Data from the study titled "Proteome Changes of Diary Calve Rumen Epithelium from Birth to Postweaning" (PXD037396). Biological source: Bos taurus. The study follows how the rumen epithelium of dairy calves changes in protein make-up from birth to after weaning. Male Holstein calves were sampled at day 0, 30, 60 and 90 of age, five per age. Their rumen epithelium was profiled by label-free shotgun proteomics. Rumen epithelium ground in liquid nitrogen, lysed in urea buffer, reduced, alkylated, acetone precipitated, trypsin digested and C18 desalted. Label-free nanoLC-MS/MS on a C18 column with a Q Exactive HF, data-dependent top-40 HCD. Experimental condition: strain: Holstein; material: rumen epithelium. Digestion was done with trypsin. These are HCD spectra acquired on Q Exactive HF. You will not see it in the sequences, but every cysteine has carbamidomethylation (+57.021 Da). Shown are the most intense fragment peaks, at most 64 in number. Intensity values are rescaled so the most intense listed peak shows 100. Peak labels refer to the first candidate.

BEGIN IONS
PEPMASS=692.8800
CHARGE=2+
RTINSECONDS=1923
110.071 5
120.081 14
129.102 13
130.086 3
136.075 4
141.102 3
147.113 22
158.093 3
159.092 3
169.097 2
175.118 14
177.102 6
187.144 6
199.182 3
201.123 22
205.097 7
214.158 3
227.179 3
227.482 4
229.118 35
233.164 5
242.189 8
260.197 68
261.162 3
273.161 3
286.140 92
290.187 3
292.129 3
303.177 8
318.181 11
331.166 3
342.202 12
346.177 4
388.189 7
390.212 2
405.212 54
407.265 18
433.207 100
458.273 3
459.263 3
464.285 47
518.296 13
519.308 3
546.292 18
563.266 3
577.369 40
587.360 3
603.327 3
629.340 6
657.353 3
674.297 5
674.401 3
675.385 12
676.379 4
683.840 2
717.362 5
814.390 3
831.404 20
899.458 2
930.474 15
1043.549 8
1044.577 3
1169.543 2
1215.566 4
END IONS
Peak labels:
175.12,y1 +R
303.18,y2 +Q
390.21,y3 +S
717.36,y7
831.40,y8 +N
930.47,y9 +V
1043.55,y10 +L
229.12,b2 +ID
342.20,b3 +I
158.09,y1-NH3
201.12,a2
Possible sequences:
1) IDILVNNGGVSQR | very high
Modifications: none
Molecular formula: C58H101N19O20
Error: -1.1 ppm
Share of listed intensity explained: 18%
Bonds covered: 8 of 12
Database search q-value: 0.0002
From protein: Dehydrogenase/reductase 7 (DHRS7, A0AAA9SJP4)
Protein's organism: Bos taurus
Observed mass: 1383.745 Da
Order taken from the database: I1-D2, N7-V10